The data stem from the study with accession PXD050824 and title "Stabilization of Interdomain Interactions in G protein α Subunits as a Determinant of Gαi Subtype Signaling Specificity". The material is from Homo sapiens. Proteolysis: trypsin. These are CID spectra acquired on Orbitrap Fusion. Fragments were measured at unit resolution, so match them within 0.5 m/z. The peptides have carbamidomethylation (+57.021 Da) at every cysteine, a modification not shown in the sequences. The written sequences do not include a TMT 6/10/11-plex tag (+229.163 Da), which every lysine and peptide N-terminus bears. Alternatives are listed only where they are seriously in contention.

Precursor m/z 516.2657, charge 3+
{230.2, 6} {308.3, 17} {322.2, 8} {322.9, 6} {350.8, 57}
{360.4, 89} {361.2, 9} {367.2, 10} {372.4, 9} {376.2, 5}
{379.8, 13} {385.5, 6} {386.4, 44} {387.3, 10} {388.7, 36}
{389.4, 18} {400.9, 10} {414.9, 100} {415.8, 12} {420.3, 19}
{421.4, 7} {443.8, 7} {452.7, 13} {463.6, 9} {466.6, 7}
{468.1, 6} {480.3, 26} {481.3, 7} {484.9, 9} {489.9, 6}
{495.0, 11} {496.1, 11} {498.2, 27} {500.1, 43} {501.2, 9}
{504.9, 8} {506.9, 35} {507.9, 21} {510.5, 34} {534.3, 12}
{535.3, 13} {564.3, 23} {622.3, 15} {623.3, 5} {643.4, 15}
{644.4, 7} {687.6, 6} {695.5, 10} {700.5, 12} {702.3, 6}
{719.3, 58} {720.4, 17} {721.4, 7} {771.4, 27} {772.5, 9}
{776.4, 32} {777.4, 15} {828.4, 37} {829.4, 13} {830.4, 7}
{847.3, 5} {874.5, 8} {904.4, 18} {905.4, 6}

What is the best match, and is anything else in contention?
* HLYGAGPSDSGTR (prob. 99%)

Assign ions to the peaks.
m/z 414.9: b6++
m/z 360.4: y7++
m/z 719.3: y7
m/z 350.8: b4++
m/z 386.4: b5++
m/z 828.4: b6
m/z 388.7: y8++
m/z 506.9: b8++
m/z 510.5: prec-H2O+++
m/z 776.4: y8
m/z 771.4: b5
m/z 480.3: b2
m/z 564.3: b9++
m/z 420.3: y4
m/z 904.4: y10
m/z 720.4: y7 iso1
m/z 777.4: y8 iso1
m/z 622.3: y6
m/z 643.4: b3
m/z 829.4: b6 iso1
m/z 452.7: y10++
m/z 535.3: y5
m/z 700.5: b4
m/z 534.3: y11++
m/z 367.2: b1
m/z 463.6: b7++
m/z 772.5: b5 iso1
m/z 322.2: b3++
m/z 481.3: b2 iso1
m/z 443.8: y10-H2O++
m/z 644.4: b3 iso1
m/z 421.4: y4 iso1
m/z 905.4: y10 iso1
m/z 702.3: y7-NH3
m/z 623.3: y6 iso1
m/z 847.3: y9

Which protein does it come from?
Cancer/testis antigen 55 (CT55, Q8WUE5), residues 100 to 112.